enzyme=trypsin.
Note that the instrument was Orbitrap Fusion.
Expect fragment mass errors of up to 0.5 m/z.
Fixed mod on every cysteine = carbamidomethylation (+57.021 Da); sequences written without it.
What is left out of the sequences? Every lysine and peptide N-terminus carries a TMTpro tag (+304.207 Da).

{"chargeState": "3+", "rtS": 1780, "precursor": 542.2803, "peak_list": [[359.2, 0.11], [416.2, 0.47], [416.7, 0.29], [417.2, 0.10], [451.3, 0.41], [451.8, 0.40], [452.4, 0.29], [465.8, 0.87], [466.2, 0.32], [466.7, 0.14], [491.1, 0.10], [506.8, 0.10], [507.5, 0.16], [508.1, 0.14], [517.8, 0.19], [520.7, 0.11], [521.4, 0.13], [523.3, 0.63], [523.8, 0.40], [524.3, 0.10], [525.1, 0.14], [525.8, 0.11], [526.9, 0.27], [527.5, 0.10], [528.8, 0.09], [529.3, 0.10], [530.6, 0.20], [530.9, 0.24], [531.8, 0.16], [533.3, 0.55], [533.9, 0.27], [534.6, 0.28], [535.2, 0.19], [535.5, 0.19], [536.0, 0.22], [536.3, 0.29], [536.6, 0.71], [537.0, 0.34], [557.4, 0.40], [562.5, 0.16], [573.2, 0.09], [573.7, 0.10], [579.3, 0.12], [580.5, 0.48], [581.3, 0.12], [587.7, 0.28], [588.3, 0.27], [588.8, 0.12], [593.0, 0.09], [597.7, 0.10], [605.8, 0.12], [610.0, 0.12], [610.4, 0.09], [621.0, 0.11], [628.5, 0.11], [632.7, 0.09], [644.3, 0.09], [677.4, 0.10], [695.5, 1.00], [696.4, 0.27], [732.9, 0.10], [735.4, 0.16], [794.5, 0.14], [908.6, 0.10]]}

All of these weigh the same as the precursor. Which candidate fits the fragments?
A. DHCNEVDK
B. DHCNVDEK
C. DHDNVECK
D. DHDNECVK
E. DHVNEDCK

Answer: B, DHCNVDEK. The matched b and y ions number 9 for A, 12 for B, 5 for C, 4 for D and 5 for E.

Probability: 99%
Interpreted peaks: 695.5 is y3 | 465.8 is b5^2 | 536.6 is precursor-H2O^3 | 523.3 is b6^2 | 580.5 is y2 | 416.2 is b4^2 | 451.3 is y1 | 557.4 is b2 | 696.4 is y3 13C | 794.5 is y4 | 908.6 is y5